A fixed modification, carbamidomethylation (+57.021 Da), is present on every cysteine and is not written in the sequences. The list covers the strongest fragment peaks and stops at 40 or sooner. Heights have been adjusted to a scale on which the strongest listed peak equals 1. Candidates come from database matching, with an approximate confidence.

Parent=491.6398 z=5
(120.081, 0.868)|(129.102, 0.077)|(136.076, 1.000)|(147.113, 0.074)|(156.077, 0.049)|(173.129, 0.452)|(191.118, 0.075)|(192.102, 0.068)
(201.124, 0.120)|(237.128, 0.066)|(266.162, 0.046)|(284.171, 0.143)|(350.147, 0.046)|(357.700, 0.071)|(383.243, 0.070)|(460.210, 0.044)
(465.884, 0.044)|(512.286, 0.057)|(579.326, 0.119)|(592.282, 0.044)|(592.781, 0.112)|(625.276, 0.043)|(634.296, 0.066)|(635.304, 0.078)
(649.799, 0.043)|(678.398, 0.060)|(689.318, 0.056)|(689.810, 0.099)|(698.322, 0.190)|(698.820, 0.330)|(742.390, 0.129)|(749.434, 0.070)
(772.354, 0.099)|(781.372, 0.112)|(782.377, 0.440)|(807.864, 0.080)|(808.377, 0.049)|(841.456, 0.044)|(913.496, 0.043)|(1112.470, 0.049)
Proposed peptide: YTLHAGVVAFPDHQENYEVHK
Posterior probability: 90%
Modified residues: none; Theoretical neutral mass: 2453.1764 Da; Share of listed intensity explained: 56%; Cleavages seen: 9 of 20; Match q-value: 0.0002; Species: Aspergillus oryzae; Neutral mass: 2453.163 Da
Fragment ions:
- 136.076: immonium Y
- 120.081: immonium F
- 698.322: y11^2
- 284.171: y2
- 742.390: b7
- 689.810: y11-NH3^2
- 772.354: y6-NH3
- 129.102: y1-H2O
- 147.113: y1
- 383.243: y3
- 237.128: a2
- 512.286: y4
- 689.318: y11-H2O^2
- 266.162: y2-H2O
- 350.147: int(PDH)
- 465.884: y11^3
- 592.282: y9^2
- 841.456: b8
- 649.799: y10^2

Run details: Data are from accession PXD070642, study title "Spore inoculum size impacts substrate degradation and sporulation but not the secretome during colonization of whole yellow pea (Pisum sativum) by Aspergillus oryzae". Species listed for the study: Lathyrus oleraceus and Aspergillus oryzae RIB40. Sample details: material: aqueous extract of colonized pea; time: 7 days; medium: whole yellow pea (solid-state fermentation). Peptides were generated by digestion with trypsin. Spectra from Orbitrap Exploris 480.